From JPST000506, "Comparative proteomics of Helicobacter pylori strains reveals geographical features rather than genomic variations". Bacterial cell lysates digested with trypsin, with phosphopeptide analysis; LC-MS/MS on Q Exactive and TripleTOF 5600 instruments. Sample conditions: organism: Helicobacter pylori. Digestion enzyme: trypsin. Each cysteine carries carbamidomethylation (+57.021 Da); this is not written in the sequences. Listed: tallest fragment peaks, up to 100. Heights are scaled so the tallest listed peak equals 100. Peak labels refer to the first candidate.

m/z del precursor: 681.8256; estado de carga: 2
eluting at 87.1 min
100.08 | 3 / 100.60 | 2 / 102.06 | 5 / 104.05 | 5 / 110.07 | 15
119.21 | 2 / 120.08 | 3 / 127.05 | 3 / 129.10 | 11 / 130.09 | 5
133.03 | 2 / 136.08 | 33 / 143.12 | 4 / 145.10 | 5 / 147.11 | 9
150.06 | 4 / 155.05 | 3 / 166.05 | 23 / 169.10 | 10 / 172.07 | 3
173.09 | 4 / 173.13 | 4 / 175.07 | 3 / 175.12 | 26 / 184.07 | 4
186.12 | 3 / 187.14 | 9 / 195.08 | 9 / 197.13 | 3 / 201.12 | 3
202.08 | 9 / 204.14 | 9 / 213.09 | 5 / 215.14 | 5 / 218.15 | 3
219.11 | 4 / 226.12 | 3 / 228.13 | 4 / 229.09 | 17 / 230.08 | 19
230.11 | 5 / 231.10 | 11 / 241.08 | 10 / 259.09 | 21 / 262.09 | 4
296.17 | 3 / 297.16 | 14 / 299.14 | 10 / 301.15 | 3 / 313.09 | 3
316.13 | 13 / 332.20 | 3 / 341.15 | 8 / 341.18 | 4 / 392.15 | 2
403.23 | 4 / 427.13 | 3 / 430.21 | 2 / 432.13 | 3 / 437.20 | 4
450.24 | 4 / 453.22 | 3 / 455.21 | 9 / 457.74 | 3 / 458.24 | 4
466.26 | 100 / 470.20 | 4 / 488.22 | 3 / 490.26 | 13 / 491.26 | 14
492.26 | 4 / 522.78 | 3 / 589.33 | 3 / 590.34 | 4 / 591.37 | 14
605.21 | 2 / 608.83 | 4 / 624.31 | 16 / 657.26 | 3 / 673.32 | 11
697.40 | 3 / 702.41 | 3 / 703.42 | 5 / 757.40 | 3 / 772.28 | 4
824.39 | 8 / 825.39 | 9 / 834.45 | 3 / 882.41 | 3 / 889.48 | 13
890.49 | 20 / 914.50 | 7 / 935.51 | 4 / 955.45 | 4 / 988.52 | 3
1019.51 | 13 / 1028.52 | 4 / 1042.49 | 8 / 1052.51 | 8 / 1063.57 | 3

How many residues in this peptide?
Its length is 11 residues.

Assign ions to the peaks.
175.12 y(1); 591.37 y(4); 834.45 y(6); 466.26 y(7)^2; 624.31 y(10)^2; 432.13 b(4); 657.26 b(6); 772.28 b(7); 914.50 y(7)-NH3; 457.74 y(7)-NH3^2; 1028.52 y(8)-H2O; 175.07 a(2); 673.32 prec-NH3^2; 341.15 internal DPQ; 488.22 internal PQDF; 757.40 internal PQDFLR; 120.08 imm(F)

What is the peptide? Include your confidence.
DSNDPQDFLRR
Reliability: 0.85

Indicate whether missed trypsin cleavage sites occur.
After R10; 1 in total.

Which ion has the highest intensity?
Assignment for m/z 466.26: y(7)^2, i.e. the last 7 residues (PQDFLRR), charge 2+.

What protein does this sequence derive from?
Cag pathogenicity island protein Z (NCTC13094_00156, A0A2A6UIL3, Helicobacter pylori), residues 41 to 51; the same sequence is also encoded elsewhere (other genes: 18).

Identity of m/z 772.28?
Ion b(7) is the peak at m/z 772.28: the first 7 residues (DSNDPQD), charge 1+.